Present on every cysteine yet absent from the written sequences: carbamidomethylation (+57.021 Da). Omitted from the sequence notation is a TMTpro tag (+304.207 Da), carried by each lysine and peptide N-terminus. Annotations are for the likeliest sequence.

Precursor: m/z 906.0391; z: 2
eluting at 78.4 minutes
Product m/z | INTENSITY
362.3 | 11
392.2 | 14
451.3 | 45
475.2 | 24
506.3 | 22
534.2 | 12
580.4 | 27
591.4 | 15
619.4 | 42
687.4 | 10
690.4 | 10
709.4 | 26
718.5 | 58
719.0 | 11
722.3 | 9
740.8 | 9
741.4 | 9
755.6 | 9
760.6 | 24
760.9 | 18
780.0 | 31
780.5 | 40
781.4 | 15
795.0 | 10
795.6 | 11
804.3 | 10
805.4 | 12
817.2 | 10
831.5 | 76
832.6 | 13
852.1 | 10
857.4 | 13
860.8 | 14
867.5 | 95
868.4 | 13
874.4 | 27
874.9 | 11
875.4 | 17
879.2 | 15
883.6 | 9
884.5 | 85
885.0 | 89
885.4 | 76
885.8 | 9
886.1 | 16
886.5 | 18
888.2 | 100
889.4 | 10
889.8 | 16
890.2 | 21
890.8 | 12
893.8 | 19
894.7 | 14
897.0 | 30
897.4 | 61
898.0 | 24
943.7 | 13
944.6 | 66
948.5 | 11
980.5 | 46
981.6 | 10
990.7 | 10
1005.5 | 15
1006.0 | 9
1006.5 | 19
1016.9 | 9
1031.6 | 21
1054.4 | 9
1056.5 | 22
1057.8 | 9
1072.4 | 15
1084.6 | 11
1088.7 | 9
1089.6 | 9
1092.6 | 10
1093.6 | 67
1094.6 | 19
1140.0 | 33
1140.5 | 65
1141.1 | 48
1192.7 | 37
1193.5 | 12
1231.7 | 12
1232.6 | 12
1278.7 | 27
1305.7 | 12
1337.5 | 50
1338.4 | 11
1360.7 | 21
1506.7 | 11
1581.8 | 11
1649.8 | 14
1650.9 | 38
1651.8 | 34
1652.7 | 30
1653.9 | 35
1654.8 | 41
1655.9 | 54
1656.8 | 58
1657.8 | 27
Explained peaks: b1 at 392.2, y1 at 451.3, b2 at 506.3, y2 at 580.4, a3 at 591.4, b3 at 619.4, a4 at 690.4, y3 at 709.4, b4 at 718.5, y4 at 780.5, y4 M+1 at 781.4, b5 at 831.5, b5 M+1 at 832.6, y5 at 867.5, y5 M+1 at 868.4, prec-18(2+) at 897.0, b6 at 944.6, y6 at 980.5, y6 M+1 at 981.6, b7 at 1031.6, b8-18 at 1084.6, y7 at 1093.6, y7 M+1 at 1094.6, y8 at 1192.7, b9 at 1231.7, b9 M+1 at 1232.6, y9 at 1305.7, b10 at 1360.7
Call: SNIVLLSAEEK
Match confidence: confident
PTMs: only the fixed ones
Molecular formula: C68[13C]14H141N15[15N]4O25
Monoisotopic mass: 1810.0697 Da
Precursor mass error: -3.3 ppm
Matched intensity: 34%
Bond coverage: 10 of 10
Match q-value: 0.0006
From protein: B-lymphocyte antigen CD20 (MS4A1, P11836)
Neutral mass: 1810.064 Da
Residues whose order the peaks leave open: none

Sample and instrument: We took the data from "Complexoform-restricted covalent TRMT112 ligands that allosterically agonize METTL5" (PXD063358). The sample under study is from Homo sapiens. Conditions of this sample: strain: Ramos; material: cells; extract: streptavidin enrichment of probe-labelled proteins (protein-directed ABPP); method: TMT multiplex, MS3, Orbitrap; multiplexed conditions: DMSO or competitors FWG-1A, FWG-1B, FWG-2A, FWG-2B (50 µM, 3 h) followed by alkyne probes FWG-3A, FWG-3B, FWG-4A, FWG-4B (10 µM, 1 h); fraction: 07. Enzyme used for proteolysis: trypsin. Tandem mass spectra were obtained by CID. Fragment masses are of low resolution, good to about 0.5 m/z.